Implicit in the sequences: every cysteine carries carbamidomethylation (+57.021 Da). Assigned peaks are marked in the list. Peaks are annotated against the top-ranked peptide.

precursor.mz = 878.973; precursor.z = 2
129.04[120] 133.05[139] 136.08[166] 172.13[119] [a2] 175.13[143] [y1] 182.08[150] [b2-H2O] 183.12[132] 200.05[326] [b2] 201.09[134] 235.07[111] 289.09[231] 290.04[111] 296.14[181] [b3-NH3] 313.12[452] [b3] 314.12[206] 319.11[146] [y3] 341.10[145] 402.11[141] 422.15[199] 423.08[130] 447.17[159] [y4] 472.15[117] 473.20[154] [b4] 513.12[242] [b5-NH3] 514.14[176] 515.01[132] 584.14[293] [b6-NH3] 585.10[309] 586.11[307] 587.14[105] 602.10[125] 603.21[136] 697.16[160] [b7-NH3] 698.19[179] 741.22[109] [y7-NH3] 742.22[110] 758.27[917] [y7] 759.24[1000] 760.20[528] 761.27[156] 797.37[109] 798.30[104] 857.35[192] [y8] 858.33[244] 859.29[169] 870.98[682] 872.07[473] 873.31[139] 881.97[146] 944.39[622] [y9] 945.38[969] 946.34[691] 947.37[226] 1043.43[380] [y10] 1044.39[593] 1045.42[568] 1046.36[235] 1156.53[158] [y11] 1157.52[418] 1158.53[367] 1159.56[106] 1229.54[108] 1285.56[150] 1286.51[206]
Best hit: QALCGALVSVPTLQGSR
Confidence: firm
Molecular formula: C74H129N23O24S
Theoretical neutral mass: 1755.9302 Da
Explained intensity: 29%
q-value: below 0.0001
Protein match: DnaJ protein homolog 1 (DnaJ-1, Q24133)
Residues: 257-273
Organism: Drosophila melanogaster
Precursor neutral mass: 1755.931 Da
Residues whose order the peaks leave open: Q1-A2, G5-A6, P11-L13, G15-S16

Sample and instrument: The study covers Drosophila melanogaster and Homo sapiens. Conditions of this sample: strain: S2. The proteins were cleaved with trypsin. Measurements were performed with Orbitrap Fusion as the instrument. Fragment masses are of low resolution, good to about 0.5 m/z.